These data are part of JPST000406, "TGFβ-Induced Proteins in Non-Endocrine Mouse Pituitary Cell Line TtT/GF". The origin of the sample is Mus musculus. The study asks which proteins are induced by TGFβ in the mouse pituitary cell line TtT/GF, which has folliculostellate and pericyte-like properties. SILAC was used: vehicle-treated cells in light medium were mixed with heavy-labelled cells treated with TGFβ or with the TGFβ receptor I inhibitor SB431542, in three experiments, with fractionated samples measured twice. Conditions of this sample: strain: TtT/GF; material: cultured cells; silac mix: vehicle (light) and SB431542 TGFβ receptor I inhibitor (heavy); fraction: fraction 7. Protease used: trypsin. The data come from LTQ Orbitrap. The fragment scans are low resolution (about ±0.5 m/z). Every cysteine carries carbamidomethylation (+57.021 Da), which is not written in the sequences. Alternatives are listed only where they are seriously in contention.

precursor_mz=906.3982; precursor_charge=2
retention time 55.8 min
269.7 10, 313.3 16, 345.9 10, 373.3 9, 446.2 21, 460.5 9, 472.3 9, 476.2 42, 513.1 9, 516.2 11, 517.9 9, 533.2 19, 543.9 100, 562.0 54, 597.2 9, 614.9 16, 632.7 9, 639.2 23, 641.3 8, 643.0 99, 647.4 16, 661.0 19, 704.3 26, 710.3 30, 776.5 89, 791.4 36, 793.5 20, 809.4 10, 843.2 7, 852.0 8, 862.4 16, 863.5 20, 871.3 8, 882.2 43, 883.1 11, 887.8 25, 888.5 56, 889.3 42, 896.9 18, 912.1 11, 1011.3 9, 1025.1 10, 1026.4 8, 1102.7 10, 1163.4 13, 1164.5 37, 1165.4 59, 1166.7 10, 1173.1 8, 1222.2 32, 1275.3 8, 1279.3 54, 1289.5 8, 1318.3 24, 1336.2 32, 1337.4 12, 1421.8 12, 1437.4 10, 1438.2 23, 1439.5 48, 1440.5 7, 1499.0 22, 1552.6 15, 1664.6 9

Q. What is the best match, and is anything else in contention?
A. CVICGGPGVSDAYYCK(+6.02) (0.99)

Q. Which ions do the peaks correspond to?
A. 1165.4 y10, 1439.5 y13, 882.2 b9-18, 476.2 y3, 710.3 y5, 639.2 y4, 533.2 b4, 1552.6 y14, 883.1 b9-18 M+1, 373.3 b3, 1011.3 y8, 1440.5 y13 M+1